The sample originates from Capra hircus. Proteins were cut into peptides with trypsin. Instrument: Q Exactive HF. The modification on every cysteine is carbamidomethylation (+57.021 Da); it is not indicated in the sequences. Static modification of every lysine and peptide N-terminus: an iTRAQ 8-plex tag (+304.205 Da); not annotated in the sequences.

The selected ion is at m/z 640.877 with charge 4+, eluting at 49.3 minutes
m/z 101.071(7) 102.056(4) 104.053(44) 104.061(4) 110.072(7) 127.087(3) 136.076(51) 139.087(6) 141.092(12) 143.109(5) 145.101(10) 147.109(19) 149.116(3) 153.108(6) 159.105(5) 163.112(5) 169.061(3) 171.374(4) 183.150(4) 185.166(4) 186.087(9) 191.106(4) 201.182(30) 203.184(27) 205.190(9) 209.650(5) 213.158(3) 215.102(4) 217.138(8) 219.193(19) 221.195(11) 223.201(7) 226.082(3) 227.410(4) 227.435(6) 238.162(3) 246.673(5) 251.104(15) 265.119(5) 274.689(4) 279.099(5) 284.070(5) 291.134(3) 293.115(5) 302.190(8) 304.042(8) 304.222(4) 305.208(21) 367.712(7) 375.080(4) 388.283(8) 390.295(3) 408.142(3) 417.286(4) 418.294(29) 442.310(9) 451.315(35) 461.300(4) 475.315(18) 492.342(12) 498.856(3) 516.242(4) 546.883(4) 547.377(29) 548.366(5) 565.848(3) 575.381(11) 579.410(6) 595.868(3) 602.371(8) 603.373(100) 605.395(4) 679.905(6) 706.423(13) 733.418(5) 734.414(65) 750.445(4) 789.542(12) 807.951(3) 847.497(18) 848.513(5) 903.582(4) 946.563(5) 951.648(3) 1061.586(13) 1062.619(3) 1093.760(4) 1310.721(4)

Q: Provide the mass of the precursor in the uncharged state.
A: Taking the proton mass 1.00728 off the m/z and then multiplying by 4 gives 2559.479 Da.

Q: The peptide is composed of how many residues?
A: 14 residues long.

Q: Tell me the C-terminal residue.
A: Lysine [K].

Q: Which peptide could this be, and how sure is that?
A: LGQMIVDYENPLKK
Posterior probability: 99%

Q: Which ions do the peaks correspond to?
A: 603.373 b3, 734.414 b4, 136.076 imm(Y), 104.053 imm(M), 451.315 y1, 418.294 b1, 547.377 y4^2+, 305.208 tag ion, 475.315 b2, 847.497 b5, 1061.586 b7, 575.381 a3, 186.087 int. GQ, 442.310 y2^2+, 101.071 imm(Q), 946.563 b6, 102.056 imm(E), 750.445 y7^2+, 215.102 int. VD, 390.295 a1, 213.158 int. IV, 498.856 y3^2+

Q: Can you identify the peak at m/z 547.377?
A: Assignment for m/z 547.377: y4^2+, i.e. the last 4 residues (PLKK), charge 2+.

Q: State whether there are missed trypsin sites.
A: Yes, 1; the enzyme did not cut after K13.

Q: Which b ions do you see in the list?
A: b1, b2, b3, b4, b5, b6 and b7.

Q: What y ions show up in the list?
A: y1, y2, y3, y4 and y7.